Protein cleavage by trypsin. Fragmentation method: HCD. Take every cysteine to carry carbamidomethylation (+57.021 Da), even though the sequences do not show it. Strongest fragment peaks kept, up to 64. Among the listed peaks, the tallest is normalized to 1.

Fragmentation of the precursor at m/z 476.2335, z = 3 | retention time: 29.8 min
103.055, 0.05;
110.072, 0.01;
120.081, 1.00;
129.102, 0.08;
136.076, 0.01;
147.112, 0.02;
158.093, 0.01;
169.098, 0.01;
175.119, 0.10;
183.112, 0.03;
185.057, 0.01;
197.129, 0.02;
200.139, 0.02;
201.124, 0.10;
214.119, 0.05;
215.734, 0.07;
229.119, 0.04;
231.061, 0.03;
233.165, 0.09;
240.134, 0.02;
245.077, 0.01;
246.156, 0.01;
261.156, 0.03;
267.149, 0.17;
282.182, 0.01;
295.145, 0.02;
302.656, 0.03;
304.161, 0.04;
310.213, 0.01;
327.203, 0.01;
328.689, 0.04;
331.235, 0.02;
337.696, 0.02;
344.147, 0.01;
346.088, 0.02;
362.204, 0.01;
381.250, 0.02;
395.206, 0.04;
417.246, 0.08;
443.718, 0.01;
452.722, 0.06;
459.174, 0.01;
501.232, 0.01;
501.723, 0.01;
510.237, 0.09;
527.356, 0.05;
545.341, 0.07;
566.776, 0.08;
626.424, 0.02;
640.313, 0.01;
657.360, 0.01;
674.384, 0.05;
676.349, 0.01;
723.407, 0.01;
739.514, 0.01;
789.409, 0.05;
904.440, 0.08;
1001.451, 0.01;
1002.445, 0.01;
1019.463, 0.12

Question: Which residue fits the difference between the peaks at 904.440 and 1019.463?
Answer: Observed difference: 115.023. Matching residue: aspartate (D). Residue mass: 115.027.

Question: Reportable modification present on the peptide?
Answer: No.

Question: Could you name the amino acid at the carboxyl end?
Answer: Arginine (R)

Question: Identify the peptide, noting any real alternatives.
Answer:
1. FFLDDDEKLER (confident)

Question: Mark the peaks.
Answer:
immonium F: 120.081
y1-NH3: 158.093
y1: 175.119
int LD-CO: 201.124
int LD: 229.119
int DD: 231.061
int DE: 245.077
a2: 267.149
b2: 295.145
y2: 304.161
y5-H2O++: 328.689
y5++: 337.696
int LDD: 344.147
int DDD: 346.088
y6++: 395.206
y3: 417.246
y7-H2O++: 443.718
y7++: 452.722
int LDDD: 459.174
y8-H2O++: 501.232
y8-NH3++: 501.723
y8++: 510.237
y4: 545.341
y9++: 566.776
y10++: 640.313
y5-NH3: 657.360
y5: 674.384
y6: 789.409
y7: 904.440
y8-H2O: 1001.451
y8-NH3: 1002.445
y8: 1019.463

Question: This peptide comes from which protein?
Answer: Tryptophan--tRNA ligase, cytoplasmic (EmuJ_000394100, A0A068XWZ2), residues 349 to 359.

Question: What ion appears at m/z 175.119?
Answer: At m/z 175.119 the ion is y1, which denotes the last residue (R), charge 1+.

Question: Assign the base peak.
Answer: At m/z 120.081 the ion is immonium F, which denotes the immonium ion of phenylalanine.

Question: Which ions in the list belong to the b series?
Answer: b2.